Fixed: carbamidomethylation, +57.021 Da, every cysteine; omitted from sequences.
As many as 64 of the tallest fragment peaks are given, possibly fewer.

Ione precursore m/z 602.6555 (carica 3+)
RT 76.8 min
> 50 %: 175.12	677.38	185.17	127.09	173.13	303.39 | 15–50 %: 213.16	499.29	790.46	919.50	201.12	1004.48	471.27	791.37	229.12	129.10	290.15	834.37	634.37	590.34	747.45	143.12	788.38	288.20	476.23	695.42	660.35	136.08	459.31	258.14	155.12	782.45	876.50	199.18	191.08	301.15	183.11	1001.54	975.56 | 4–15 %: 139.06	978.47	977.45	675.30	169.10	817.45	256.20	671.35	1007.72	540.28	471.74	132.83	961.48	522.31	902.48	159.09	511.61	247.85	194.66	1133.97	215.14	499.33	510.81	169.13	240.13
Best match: IVSGGGSTEVELSMK[+43.0058]LR
Assignment confidence: 90%
Next best: none
Modifications: carbamylation on K15
Calculated mass: 1804.9353 Da
Backbone bonds with an ion: 9 of 16
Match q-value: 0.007
Observed mass: 1804.945 Da
Peak annotations: 175.12 y1, 288.20 y2, 459.31 y3, 590.34 y4, 677.38 y5, 790.46 y6, 919.50 y7, 213.16 b2, 788.38 b9, 660.35 y5-17, 902.48 y7-17, 1001.54 y8-17, 540.28 b7-18, 185.17 a2, 301.15 internal VSGG

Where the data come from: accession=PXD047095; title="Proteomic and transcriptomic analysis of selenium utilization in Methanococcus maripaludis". The sample was sourced from Methanococcus maripaludis. The peptides result from digestion with trypsin. Spectra from Q Exactive, fragmentation method HCD.